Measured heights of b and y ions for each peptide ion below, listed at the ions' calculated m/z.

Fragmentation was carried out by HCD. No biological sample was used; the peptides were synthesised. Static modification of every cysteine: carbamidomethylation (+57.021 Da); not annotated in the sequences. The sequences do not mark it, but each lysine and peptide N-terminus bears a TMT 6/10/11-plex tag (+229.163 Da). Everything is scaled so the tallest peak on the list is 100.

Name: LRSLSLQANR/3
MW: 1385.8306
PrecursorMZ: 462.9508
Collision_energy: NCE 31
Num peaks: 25
175.119 69 y1
244.632 5 y4 2+
250.181 37 b2 2+
289.162 8 y2
293.697 22 b3 2+
301.174 5 y5 2+
343.254 7 b1
344.690 2 y6 2+
350.239 8 b4 2+
360.199 46 y3
393.755 24 b5 2+
450.297 36 b6 2+
488.258 79 y4
514.327 100 b7 2+
522.799 2 y9 2+
549.845 52 b8 2+
601.342 43 y5
606.867 82 b9 2+
688.374 51 y6
699.471 2 b4
786.503 4 b5
801.458 18 y7
888.490 19 y8
899.588 7 b6
1098.683 2 b8

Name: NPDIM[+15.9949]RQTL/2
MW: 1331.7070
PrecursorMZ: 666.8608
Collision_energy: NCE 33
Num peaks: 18
132.102 2 y1
233.150 9 y2
344.213 100 b1
361.208 2 y3
441.266 4 b2
486.760 17 b6 2+
495.258 3 y8 2+
517.309 5 y4
550.790 6 b7 2+
556.293 85 b3
601.313 10 b8 2+
664.345 3 y5
669.377 22 b4
777.429 22 y6
816.412 5 b5
892.456 1 y7
972.513 1 b6
989.508 16 y8

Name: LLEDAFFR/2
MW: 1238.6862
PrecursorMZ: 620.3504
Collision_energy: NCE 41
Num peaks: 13
175.119 81 y1
322.187 11 y2
343.254 46 b1
456.338 22 b2
469.256 6 y3
540.293 100 y4
585.381 18 b3
655.320 16 y5
700.408 95 b4
771.445 45 b5
784.362 6 y6
897.446 13 y7
918.513 12 b6

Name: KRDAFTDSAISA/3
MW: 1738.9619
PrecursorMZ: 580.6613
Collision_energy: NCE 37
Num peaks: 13
177.087 49 y2
290.171 2 y3
372.268 2 b2 2+
429.782 16 b3 2+
465.300 2 b4 2+
538.834 3 b5 2+
589.358 4 b6 2+
646.872 100 b7 2+
690.388 93 b8 2+
725.906 72 b9 2+
782.448 5 b10 2+
1292.736 1 b7
1450.805 1 b9

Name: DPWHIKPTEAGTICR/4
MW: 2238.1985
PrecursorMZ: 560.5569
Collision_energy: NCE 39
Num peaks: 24
175.119 12 y1
335.150 5 y2
345.197 100 b1
383.198 37 b4 2+
412.582 13 b6 3+
439.740 4 b5 2+
442.250 15 b2
448.234 5 y3
502.745 2 y9 2+
521.629 1 b9 3+
537.966 2 y12 3+
549.281 3 y4
606.303 11 y5
618.369 11 b6 2+
628.329 38 b3
677.340 15 y6
681.374 37 y10 2+
737.916 16 y11 2+
765.388 8 b4
806.383 7 y7
878.472 2 b5
896.493 1 b12 2+
907.430 6 y8
1004.483 23 y9

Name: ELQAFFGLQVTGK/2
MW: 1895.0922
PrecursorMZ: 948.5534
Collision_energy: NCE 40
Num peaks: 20
359.213 100 b1
376.276 63 y1
433.297 48 y2
472.297 52 b2
534.345 51 y3
600.355 99 b3
633.413 29 y4
671.393 75 b4
761.472 18 y5
818.461 45 b5
874.556 12 y6
931.577 24 y7
965.529 21 b6
1022.551 35 b7
1078.646 17 y8
1135.635 15 b8
1225.714 10 y9
1263.693 12 b9
1296.751 7 y10
1362.762 6 b10

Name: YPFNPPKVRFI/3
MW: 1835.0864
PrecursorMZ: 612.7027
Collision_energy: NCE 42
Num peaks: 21
132.102 1 y1
218.139 3 y3 2+
279.170 3 y2
393.234 100 b1
435.271 4 y3
490.286 7 b2
494.829 5 y6 2+
534.340 5 y4
543.355 30 y7 2+
600.377 8 y8 2+
637.355 26 b3
651.884 2 b7 2+
673.911 5 y9 2+
701.418 2 b8 2+
722.437 26 y10 2+
751.398 23 b4
988.651 11 y6
1085.703 25 y7
1199.746 5 y8
1346.815 3 y9
1443.867 3 y10

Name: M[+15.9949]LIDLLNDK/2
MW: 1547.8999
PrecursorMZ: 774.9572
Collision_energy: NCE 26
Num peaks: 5
376.276 100 y1
718.401 50 b4
831.514 75 y5
946.541 25 y6
1173.639 50 b8

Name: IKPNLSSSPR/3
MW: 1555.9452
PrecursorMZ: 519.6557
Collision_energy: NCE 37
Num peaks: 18
175.119 73 y1
272.172 29 y2
343.254 36 b1
350.760 89 b2 2+
359.204 6 y3
429.227 5 y8 2+
446.236 13 y4
456.308 44 b4 2+
512.850 29 b5 2+
533.268 26 y5
556.366 41 b6 2+
599.882 45 b7 2+
607.856 60 y9 2+
643.398 47 b8 2+
646.352 15 y6
691.924 22 b9 2+
760.395 11 y7
857.448 100 y8

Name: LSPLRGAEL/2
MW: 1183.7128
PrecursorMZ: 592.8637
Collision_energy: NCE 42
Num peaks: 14
132.102 14 y1
261.145 3 y2
273.156 3 y5 2+
343.254 52 b1
398.766 23 b5 2+
427.276 6 b6 2+
430.286 100 b2
462.795 7 b7 2+
527.316 20 b8 2+
545.304 8 y5
640.423 36 b4
755.441 21 y7
842.473 40 y8
924.583 1 b7

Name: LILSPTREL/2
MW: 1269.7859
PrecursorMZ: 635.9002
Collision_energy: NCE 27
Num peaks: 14
132.102 2 y1
261.145 4 y2
343.254 100 b1
417.246 5 y3
456.338 51 b2
505.832 98 b7 2+
569.422 52 b3
570.353 67 b8 2+
615.346 24 y5
656.454 51 b4
702.378 38 y6
815.462 37 y7
854.555 7 b6
928.546 46 y8

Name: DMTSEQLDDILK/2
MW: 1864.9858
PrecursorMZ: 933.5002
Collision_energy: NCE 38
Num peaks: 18
345.197 44 b1
376.276 100 y1
476.238 29 b2
489.360 38 y2
577.285 25 b3
602.444 51 y3
664.317 19 b4
717.471 36 y4
793.360 40 b5
832.498 19 y5
921.419 39 b6
945.582 13 y6
1034.503 11 b7
1149.530 28 b8
1264.557 46 b9
1289.715 8 y9
1377.641 16 b10
1490.725 9 b11